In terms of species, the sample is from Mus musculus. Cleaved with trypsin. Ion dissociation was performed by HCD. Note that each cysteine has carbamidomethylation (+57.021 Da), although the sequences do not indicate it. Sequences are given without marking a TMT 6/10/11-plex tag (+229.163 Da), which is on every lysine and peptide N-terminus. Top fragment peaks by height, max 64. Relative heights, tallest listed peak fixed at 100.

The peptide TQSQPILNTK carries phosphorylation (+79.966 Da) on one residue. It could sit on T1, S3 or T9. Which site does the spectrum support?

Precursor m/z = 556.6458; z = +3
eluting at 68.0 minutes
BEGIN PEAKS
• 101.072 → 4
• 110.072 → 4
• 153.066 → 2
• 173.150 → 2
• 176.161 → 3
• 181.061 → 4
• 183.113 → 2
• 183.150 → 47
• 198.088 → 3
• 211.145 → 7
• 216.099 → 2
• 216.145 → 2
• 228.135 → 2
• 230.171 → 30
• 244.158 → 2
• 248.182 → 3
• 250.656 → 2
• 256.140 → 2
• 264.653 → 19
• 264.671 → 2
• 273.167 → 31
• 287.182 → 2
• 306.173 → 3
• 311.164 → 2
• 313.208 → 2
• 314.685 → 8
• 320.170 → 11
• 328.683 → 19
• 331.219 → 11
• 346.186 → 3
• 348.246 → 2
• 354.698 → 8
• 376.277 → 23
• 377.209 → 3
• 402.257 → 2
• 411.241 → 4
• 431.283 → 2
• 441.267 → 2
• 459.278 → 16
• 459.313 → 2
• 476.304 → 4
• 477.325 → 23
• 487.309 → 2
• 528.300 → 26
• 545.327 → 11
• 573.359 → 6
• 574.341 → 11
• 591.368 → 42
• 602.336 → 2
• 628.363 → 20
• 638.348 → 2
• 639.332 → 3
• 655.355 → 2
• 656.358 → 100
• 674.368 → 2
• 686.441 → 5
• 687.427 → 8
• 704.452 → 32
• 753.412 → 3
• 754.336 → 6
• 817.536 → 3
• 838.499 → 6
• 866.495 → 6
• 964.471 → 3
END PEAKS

Site = S3; peptide = TQS[Phospho]QPILNTK. Ion(s) b1 at 331.219 and b2 at 459.278: match for S3, no match for T1. For y2 at 477.325, y3 at 591.368 and y4 at 704.452, S3 gives a match and placement on T9 gives none.

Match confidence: 99%
Explained peaks: 656.358 b4-H3PO4, 183.150 int PI-CO, 591.368 y3, 704.452 y4, 230.171 intact tag, 528.300 b3-H3PO4, 376.277 y1, 477.325 y2, 459.278 b2, 331.219 b1, 574.341 y3-NH3, 687.427 y4-NH3, 211.145 int PI, 866.495 b6-H3PO4, 754.336 b4, 573.359 y3-H2O, 686.441 y4-H2O, 101.072 Imm-Q, 753.412 b5-H3PO4, 198.088 int NT-H2O, 964.471 b6, 817.536 y5, 459.313 y2-H2O, 287.182 y3-H2O 2+, 441.267 b2-H2O, 431.283 a2, 228.135 int LN, 216.099 int NT